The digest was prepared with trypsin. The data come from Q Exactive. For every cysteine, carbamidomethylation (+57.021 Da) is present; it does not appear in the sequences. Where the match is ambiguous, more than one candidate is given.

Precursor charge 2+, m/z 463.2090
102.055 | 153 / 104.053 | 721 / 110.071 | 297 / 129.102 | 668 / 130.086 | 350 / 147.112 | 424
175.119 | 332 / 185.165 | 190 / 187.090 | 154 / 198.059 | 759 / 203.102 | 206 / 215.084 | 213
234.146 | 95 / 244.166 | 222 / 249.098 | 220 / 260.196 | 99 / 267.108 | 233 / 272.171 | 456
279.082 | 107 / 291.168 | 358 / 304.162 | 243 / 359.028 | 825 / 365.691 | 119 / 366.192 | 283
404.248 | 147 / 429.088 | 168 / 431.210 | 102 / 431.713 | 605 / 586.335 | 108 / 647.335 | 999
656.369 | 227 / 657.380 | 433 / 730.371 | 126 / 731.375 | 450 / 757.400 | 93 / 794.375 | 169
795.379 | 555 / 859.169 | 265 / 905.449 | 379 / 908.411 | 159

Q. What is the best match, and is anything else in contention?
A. MM[Oxidation]GGELGSK
Chance of being right: 85%
Other possibilities: M[Oxidation]MGGELGSK, 15%

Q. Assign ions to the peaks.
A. 102.055 = imm E, 104.053 = imm M, 129.102 = y1-H2O, 130.086 = y1-NH3, 147.112 = y1, 215.084 = b2-CH4SO, 234.146 = y2, 279.082 = b2, 291.168 = y3, 404.248 = y4, 431.210 = parent-CH4SO++, 647.335 = y7, 730.371 = y8-CH4SO, 794.375 = y8